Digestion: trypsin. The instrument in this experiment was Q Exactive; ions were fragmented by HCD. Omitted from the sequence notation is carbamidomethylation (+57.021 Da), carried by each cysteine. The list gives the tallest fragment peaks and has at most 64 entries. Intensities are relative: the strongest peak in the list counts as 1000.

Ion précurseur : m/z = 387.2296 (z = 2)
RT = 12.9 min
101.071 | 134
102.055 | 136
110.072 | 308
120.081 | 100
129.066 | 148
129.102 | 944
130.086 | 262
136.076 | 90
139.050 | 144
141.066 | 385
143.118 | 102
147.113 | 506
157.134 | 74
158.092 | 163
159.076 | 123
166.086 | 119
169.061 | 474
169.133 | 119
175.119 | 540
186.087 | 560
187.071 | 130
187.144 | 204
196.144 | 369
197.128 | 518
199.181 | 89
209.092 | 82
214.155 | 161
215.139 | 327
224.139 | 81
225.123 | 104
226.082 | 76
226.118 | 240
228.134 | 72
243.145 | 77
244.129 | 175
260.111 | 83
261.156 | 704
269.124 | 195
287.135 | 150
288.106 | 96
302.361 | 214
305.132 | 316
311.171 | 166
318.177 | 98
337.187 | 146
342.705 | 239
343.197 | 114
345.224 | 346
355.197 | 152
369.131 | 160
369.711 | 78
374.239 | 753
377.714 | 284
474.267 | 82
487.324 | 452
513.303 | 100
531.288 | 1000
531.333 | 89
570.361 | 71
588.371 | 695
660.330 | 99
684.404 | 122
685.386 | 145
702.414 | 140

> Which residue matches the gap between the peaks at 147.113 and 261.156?
The residue mass of asparagine (N) is 114.043, which matches the gap of 114.043.

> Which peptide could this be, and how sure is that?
{"ANTLLNK": "near certain, 99%"}

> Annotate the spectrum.
147.113 is y1; 261.156 is y2; 374.239 is y3; 487.324 is y4; 588.371 is y5; 702.414 is y6; 186.087 is b2; 287.135 is b3; 513.303 is b5; 129.102 is y1-H2O; 130.086 is y1-NH3; 243.145 is y2-H2O; 244.129 is y2-NH3; 570.361 is y5-H2O; 684.404 is y6-H2O; 685.386 is y6-NH3; 342.705 is y6-H2O^2+; 343.197 is y6-NH3^2+; 169.061 is b2-NH3; 269.124 is b3-H2O; 158.092 is a2

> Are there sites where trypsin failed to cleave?
Count: 0.

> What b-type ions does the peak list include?
b2, b3 and b5.

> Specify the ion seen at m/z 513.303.
m/z 513.303 is due to b5, that is, the first 5 residues (ANTLL), charge 1+.

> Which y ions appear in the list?
y1, y2, y3, y4, y5 and y6.